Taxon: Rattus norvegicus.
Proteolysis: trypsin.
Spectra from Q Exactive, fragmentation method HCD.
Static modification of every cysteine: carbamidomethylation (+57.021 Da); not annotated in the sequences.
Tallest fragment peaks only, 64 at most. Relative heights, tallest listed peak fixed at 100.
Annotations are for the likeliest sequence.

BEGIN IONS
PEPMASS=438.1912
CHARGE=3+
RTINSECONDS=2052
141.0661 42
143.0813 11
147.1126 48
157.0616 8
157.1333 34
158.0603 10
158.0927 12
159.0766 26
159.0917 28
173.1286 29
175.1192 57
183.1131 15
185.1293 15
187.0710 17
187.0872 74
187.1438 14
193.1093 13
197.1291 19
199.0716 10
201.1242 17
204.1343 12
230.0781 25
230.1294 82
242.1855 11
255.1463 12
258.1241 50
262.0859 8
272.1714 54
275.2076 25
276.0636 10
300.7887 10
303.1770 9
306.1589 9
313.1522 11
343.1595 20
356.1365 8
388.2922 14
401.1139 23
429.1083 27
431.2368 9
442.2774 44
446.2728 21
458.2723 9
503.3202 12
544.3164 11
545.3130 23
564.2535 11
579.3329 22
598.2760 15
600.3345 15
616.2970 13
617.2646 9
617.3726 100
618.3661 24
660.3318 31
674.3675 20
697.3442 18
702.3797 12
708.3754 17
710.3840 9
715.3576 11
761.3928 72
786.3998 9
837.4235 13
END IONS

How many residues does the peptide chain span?
The peptide is 11 residues long.

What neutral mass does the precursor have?
Neutral mass = 3 × (m/z − 1.00728) = 1311.552 Da.

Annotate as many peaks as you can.
y1 = 175.12, y2 = 272.17, y4 = 442.28, a2 = 159.08, y5 = 579.33, b2 = 187.07, y6 = 708.38, y7 = 837.42, y1-NH3 = 158.09, y2-NH3 = 255.15

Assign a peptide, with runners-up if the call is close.
- ADCEEEHGIPR - 99%